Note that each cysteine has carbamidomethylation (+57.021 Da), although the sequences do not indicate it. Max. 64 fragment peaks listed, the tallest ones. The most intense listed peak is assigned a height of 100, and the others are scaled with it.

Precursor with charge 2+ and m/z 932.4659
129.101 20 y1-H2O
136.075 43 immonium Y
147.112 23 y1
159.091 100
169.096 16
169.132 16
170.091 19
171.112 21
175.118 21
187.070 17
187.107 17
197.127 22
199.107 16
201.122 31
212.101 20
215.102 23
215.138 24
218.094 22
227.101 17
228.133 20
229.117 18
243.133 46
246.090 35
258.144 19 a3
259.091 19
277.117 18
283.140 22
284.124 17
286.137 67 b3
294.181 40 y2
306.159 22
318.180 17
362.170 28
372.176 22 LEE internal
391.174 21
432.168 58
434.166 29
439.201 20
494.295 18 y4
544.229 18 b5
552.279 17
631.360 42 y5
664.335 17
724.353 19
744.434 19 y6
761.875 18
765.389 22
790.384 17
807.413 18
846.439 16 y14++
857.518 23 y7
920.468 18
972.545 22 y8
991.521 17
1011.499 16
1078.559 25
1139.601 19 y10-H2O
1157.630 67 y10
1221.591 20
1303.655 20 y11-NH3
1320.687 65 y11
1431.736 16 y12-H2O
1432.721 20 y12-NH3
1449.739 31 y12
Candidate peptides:
  GDLEEYGQDLLHTVFK [90%]
Mods: none | Formula: C84H126N20O28 | Error: +6.5 ppm | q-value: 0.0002 | From protein: Nicotinamide phosphoribosyltransferase (NAMPT, P43490) | Residues: 448-463 | Protein's organism: Homo sapiens | Order taken from the database: G1-D2, G7-Q8, T13-V14

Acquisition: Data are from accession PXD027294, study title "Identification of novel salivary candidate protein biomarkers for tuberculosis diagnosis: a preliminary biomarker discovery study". The material is from Homo sapiens. Conditions of this sample: material: saliva. Proteolysis: trypsin. The peptide ions were fragmented by HCD; the mass spectrometer was Q Exactive.